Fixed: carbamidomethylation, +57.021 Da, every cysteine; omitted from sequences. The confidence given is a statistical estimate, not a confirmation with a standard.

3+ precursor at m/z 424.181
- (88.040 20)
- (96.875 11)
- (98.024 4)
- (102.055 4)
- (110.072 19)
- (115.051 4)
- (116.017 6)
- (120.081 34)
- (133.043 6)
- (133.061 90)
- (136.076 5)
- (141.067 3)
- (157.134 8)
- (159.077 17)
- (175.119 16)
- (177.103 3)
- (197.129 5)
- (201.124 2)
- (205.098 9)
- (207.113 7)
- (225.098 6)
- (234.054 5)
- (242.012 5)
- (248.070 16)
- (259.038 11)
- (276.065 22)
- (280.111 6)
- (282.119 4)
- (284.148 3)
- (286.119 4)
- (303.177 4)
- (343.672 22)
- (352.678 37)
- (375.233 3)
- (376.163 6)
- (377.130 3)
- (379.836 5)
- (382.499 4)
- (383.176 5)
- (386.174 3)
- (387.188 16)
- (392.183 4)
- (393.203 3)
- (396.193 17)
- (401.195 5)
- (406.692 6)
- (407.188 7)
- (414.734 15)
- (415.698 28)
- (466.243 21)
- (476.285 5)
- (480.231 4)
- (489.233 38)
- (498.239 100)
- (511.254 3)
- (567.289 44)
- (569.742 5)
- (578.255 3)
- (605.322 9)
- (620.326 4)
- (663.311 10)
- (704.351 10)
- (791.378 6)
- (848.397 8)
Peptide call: DCFGSHTYQR
Probability correct: 0.99
Molecular formula: C53H75N17O18S; Calculated monoisotopic mass: 1269.5197 Da; Intensity explained: 64%; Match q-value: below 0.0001; Residues whose order the peaks leave open: none
Fragment ions:
ion	m/z
y1	175.12
y2	303.18
y3	466.24
y4	567.29
y4 2+	284.15
y5	704.35
y5 2+	352.68
y6	791.38
y6 2+	396.19
y7	848.40
y8 2+	498.24
y9 2+	578.26
b2	276.07
y5-H2O 2+	343.67
y6-H2O 2+	387.19
y7-H2O 2+	415.70
y8-H2O 2+	489.23
y9-NH3 2+	569.74
a1	88.04
a2	248.07
internal FG-CO	177.10
internal FG	205.10
internal SH	225.10
internal GSH	282.12
imm. H	110.07
imm. F	120.08
imm. C(cam)	133.04
imm. Y	136.08

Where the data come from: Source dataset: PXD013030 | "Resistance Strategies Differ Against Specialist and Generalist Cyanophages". Experimental condition: organism: Synechococcus; treatment: cyanophage infection. Cleavage enzyme: trypsin. Spectra were recorded on Q Exactive using HCD fragmentation.